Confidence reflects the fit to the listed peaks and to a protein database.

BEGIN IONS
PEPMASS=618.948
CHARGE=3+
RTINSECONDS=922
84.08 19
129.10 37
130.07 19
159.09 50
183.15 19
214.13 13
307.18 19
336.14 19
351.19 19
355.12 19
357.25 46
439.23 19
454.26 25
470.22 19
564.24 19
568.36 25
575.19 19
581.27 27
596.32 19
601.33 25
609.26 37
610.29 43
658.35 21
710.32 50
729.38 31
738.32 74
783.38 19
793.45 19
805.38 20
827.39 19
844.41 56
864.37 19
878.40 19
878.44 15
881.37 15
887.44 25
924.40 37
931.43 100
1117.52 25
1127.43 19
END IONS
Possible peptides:
- GRHEEEWSDEENPLK (99%)
Theoretical neutral mass: 1853.8180 Da; Cleavages seen: 8 of 14; Taxon: Bos taurus; Residues the ladder does not order: G1-R2, E10-N12, P13-K15
Identified fragments: 84.08 -> imm(K-NH3), 129.10 -> y1-H2O, 159.09 -> imm(W), 214.13 -> b2, 351.19 -> b3, 357.25 -> y3, 454.26 -> y4-NH3, 609.26 -> b5, 729.38 -> y6, 738.32 -> b6, 827.39 -> y7-NH3, 844.41 -> y7, 924.40 -> b7, 931.43 -> y8, 1117.52 -> y9

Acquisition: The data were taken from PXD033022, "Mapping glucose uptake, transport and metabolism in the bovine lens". Sample from Bos taurus. Digestion of the proteins employed trypsin. Acquired on TripleTOF 5600.